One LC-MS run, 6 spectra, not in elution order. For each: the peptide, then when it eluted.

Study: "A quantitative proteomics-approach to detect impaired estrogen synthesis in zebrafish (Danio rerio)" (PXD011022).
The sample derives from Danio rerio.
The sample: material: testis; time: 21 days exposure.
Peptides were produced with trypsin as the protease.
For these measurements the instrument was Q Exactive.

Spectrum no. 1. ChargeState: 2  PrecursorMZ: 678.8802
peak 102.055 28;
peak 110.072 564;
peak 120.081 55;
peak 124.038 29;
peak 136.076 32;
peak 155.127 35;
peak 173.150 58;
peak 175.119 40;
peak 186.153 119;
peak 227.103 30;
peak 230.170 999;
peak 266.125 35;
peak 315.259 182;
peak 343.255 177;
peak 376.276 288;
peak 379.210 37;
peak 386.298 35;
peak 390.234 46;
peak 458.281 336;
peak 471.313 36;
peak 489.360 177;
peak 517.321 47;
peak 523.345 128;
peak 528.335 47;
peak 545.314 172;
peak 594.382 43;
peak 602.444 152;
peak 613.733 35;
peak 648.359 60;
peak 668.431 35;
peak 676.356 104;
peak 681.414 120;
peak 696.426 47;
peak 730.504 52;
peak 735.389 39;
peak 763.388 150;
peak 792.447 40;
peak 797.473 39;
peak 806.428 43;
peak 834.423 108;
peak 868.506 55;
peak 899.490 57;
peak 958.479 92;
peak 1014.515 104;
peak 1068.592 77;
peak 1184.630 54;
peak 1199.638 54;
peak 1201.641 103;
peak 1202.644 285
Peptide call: [TMT6plex]-IDSMSAFK[TMT6plex] 99%
Peak annotations:
| m/z | ion |
|---|---|
| 230.170 | tag ion |
| 458.281 | b2 |
| 376.276 | y1 |
| 315.259 | a1 |
| 343.255 | b1 |
| 545.314 | b3 |
| 763.388 | b5 |
| 523.345 | y2 |
| 681.414 | y4 |
| 834.423 | b6 |
| 1014.515 | y7 |
| 676.356 | b4 |
| 648.359 | a4 |
| 899.490 | y6 |
| 120.081 | immonium F |
| 517.321 | a3 |
| 594.382 | y3 |
| 806.428 | a6 |
| 735.389 | a5 |
Likely also present: [TMT6plex]-LQGPATAAEVHQILK[TMT6plex], charge 3, m/z 678.74; its peaks: b2 471.313, y2 489.360, b3 528.335, y3 602.444, b5 696.426, y4 730.504, b6 797.473, b7 868.506, b9 1068.592
RT (min): 43.0

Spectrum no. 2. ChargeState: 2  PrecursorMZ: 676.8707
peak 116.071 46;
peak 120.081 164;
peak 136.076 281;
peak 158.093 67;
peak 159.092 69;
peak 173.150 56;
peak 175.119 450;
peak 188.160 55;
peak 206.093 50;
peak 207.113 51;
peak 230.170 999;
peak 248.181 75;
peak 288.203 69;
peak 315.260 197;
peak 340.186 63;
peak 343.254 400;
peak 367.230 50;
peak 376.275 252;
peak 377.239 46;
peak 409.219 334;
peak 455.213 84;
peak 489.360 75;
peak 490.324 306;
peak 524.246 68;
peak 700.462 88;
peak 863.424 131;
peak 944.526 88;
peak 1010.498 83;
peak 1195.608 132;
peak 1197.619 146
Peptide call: [TMT6plex]-LFPLEDAYR 99%
Peak annotations:
| m/z | ion |
|---|---|
| 230.170 | tag ion |
| 175.119 | y1 |
| 343.254 | b1 |
| 409.219 | y3 |
| 490.324 | b2 |
| 136.076 | immonium Y |
| 315.260 | a1 |
| 120.081 | immonium F |
| 863.424 | y7 |
| 700.462 | b4 |
| 944.526 | b6 |
| 455.213 | internal-PLED |
| 1010.498 | y8 |
| 524.246 | y4 |
| 158.093 | y1-NH3 |
| 340.186 | internal-PLE |
RT (min): 70.8

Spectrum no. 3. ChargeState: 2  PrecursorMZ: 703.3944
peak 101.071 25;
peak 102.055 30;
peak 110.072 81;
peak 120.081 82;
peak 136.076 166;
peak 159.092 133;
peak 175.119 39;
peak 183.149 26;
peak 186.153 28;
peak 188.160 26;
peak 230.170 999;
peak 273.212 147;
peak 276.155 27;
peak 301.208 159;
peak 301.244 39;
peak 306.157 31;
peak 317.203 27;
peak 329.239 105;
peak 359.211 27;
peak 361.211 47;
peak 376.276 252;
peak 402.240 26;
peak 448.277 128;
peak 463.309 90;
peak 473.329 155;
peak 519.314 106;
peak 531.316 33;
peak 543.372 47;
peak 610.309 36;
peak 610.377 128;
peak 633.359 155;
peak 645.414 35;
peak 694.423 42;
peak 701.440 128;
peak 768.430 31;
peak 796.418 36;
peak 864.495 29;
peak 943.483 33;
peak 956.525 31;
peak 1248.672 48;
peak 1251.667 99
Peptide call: [TMT6plex]-AFANYFSK[TMT6plex] 99%
Peak annotations:
| m/z | ion |
|---|---|
| 230.170 | tag ion |
| 376.276 | y1 |
| 136.076 | immonium Y |
| 301.208 | b1 |
| 633.359 | b4 |
| 273.212 | a1 |
| 448.277 | b2 |
| 610.377 | y3 |
| 519.314 | b3 |
| 463.309 | y2 |
| 120.081 | immonium F |
| 796.418 | b5 |
| 943.483 | b6 |
| 768.430 | a5 |
RT (min): 55.5

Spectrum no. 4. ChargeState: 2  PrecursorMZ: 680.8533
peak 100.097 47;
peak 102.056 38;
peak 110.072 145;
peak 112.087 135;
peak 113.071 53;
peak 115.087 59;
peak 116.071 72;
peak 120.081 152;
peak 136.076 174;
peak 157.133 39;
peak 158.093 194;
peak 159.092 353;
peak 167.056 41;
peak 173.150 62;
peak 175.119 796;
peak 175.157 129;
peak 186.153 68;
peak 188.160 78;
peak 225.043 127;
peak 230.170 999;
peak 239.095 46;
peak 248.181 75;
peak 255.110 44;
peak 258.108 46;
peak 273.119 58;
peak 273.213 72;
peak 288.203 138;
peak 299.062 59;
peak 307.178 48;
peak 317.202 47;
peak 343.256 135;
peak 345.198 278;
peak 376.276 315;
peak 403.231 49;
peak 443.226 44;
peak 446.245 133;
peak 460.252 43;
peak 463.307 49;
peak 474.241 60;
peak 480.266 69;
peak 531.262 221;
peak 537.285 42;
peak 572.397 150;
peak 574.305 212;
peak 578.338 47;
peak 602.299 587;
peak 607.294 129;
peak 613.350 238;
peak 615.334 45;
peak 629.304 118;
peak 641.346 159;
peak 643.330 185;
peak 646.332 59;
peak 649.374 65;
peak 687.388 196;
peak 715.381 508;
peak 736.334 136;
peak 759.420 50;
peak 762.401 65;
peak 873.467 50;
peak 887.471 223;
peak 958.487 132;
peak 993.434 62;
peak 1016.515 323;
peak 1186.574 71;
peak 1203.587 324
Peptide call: [TMT6plex]-DEGALWGLDR 99%
Peak annotations:
| m/z | ion |
|---|---|
| 230.170 | tag ion |
| 175.119 | y1 |
| 602.299 | b4 |
| 715.381 | b5 |
| 159.092 | immonium W |
| 1016.515 | y9 |
| 345.198 | b1 |
| 887.471 | y8 |
| 531.262 | b3 |
| 574.305 | a4 |
| 687.388 | a5 |
| 158.093 | y1-NH3 |
| 112.087 | immonium R-NH3 |
| 446.245 | a2 |
| 958.487 | b7 |
| 629.304 | y5-NH3 |
| 474.241 | b2 |
| 646.332 | y5 |
| 273.119 | y2-NH3 |
| 759.420 | y6 |
| 403.231 | y3 |
| 317.202 | a1 |
| 258.108 | internal-EGA |
| 443.226 | y4-NH3 |
| 460.252 | y4 |
| 102.056 | immonium E |
RT (min): 46.2

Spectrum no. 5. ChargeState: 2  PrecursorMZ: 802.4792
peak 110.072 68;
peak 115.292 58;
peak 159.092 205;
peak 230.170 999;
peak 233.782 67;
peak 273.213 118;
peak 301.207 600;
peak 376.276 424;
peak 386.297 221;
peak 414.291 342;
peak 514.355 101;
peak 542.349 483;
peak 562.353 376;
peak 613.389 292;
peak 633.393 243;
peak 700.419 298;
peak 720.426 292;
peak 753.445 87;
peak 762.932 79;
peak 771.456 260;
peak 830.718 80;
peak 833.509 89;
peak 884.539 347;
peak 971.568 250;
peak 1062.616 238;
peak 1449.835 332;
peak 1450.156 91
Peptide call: [TMT6plex]-ALQASALSAWK[TMT6plex] 99%
Peak annotations:
| m/z | ion |
|---|---|
| 230.170 | tag ion |
| 301.207 | b1 |
| 542.349 | b3 |
| 376.276 | y1 |
| 562.353 | y2 |
| 884.539 | b7 |
| 414.291 | b2 |
| 700.419 | b5 |
| 720.426 | y4 |
| 613.389 | b4 |
| 771.456 | b6 |
| 971.568 | b8 |
| 633.393 | y3 |
| 1062.616 | y8 |
| 386.297 | a2 |
| 159.092 | immonium W |
| 273.213 | a1 |
| 514.355 | a3 |
| 833.509 | y5 |
| 753.445 | b6-H2O |
RT (min): 57.8

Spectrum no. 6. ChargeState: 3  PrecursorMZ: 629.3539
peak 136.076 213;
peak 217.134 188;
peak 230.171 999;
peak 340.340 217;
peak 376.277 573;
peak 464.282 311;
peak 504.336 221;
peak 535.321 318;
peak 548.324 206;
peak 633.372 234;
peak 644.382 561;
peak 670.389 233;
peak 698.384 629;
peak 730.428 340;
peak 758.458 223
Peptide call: [TMT6plex]-PHAYPFLTPEQK[TMT6plex] 99%
Peak annotations:
| m/z | ion |
|---|---|
| 230.171 | tag ion |
| 698.384 | b4 |
| 376.277 | y1 |
| 730.428 | y4 |
| 535.321 | b3 |
| 464.282 | b2 |
| 633.372 | y3 |
| 670.389 | a4 |
| 504.336 | y2 |
| 136.076 | immonium Y |
RT (min): 33.9